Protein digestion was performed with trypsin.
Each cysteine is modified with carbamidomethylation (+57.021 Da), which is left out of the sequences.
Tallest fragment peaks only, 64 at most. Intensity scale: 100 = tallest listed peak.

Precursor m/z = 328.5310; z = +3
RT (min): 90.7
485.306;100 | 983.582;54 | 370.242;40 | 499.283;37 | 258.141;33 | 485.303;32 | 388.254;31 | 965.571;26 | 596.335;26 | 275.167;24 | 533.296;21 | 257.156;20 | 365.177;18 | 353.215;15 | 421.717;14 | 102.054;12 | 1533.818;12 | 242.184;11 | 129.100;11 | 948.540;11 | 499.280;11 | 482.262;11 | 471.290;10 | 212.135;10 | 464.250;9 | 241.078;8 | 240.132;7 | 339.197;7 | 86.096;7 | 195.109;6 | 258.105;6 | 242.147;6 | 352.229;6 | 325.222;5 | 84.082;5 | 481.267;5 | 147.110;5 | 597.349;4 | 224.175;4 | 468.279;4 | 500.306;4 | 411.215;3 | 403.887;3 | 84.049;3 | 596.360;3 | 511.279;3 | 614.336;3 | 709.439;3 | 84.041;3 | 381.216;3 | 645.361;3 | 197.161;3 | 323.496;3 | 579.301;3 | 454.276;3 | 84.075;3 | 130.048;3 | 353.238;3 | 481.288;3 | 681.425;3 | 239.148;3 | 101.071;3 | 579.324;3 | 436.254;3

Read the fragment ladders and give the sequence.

For the precursor at m/z 328.5310 in charge state 3+, the neutral mass is 982.571 Da.

From the C-terminus, the y series, with water plus one proton (19.018) as its origin:
y1 147.110: +128.092 = K
y2 275.167: +128.057 = Q
y3 388.254: +113.087 = L/I
y4 485.306: +97.052 = P
y5 614.336: +129.030 = E
Subtract the last y ion from the whole peptide (MH+): 369.24 = a gap, not read here

b ladder from the N-terminus, baseline proton = 1.007:
b2 242.184: +241.177 = possibly K + L/I (order not shown)
b3 370.242: +128.058 = Q
b4 499.283: +129.041 = E
b5 596.335: +97.052 = P
Difference between MH+ less water and the last b ion: 369.23 = a gap, not read here

Combined: [241.177]QEPLQK. These steps give only the mass of each gap. Mass does not tell L from I, so L stands for either.

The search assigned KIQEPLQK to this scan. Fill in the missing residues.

Gap 241.177 -> KI (241.179)
The whole peptide comes to 982.581 Da, against 982.571 measured.

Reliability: secure, 99%
Labelled peaks:
| m/z | ion |
|---|---|
| 86.096 | imm. L/I |
| 101.071 | imm. Q |
| 102.054 | imm. E |
| 129.100 | y1-H2O |
| 147.110 | y1 |
| 224.175 | b2-H2O |
| 242.147 | internal IQ |
| 242.184 | b2 |
| 257.156 | y2-H2O |
| 258.105 | internal QE |
| 258.141 | y2-NH3 |
| 275.167 | y2 |
| 339.197 | internal PLQ |
| 352.229 | b3-H2O |
| 353.215 | b3-NH3 |
| 370.242 | b3 |
| 388.254 | y3 |
| 468.279 | y4-NH3 |
| 471.290 | a4 |
| 481.267 | b4-H2O |
| 482.262 | b4-NH3 |
| 485.306 | y4 |
| 499.283 | b4 |
| 579.301 | b5-NH3 |
| 596.335 | b5 |
| 614.336 | y5 |
| 983.582 | p |